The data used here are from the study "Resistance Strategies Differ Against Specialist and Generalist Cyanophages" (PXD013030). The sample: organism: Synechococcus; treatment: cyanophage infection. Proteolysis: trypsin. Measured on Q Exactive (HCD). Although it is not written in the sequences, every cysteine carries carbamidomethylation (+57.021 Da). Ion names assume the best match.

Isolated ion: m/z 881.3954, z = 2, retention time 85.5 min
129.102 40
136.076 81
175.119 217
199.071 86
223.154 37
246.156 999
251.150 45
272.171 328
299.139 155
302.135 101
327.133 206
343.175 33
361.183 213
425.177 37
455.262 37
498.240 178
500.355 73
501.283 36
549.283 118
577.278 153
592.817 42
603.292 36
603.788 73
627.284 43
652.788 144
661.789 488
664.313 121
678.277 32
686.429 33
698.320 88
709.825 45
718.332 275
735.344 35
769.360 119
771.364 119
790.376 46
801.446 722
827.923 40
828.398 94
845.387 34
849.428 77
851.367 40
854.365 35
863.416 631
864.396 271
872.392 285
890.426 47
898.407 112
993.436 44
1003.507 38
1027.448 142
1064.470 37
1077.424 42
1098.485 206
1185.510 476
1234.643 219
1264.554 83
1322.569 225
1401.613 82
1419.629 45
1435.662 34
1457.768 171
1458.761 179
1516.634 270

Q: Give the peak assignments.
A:
- y1 +R, 175.119
- y2 +A, 246.156
- y3 +N(+0.98), 361.183
- y4 +H, 498.240
- y5 +E, 627.284
- y6 +A, 698.320
- y7 +A, 769.360
- y8 +E, 898.407
- y9 +E, 1027.448
- y10 +A, 1098.485
- y11 +S, 1185.510
- y12 +H, 1322.569
- y12++, 661.789
- y13 +L, 1435.662
- y13++, 718.332
- b2 +YY, 327.133
- b4 +LH, 577.278
- b5 +S, 664.313
- b6 +A, 735.344
- b7 +E, 864.396
- b8 +E, 993.436
- b9 +A, 1064.470
- b11 +AE, 1264.554
- b12 +H, 1401.613
- b13 +N(+0.98), 1516.634
- y3-H2O, 343.175
- y12-H2O++, 652.788
- y13-NH3++, 709.825
- a2, 299.139
- a4, 549.283
- prec-H2O++, 872.392
- internal-LH-CO, 223.154
- internal-LH, 251.150
- internal-HSAE, 425.177
- imm(Y), 136.076

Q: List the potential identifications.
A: YYLHSAEEAAEHN(+0.98)AR
Posterior probability: 99%

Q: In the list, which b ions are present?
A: b2, b4, b5, b6, b7, b8, b9, b11, b12 and b13.

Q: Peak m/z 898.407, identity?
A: At m/z 898.407: y8, corresponding to the last 8 residues (EAAEHNAR), charge 1+.

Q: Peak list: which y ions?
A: y1, y2, y3, y4, y5, y6, y7, y8, y9, y10, y11, y12 and y13.

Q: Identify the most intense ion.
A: m/z 246.156 corresponds to y2, i.e. the last 2 residues (AR), charge 1+.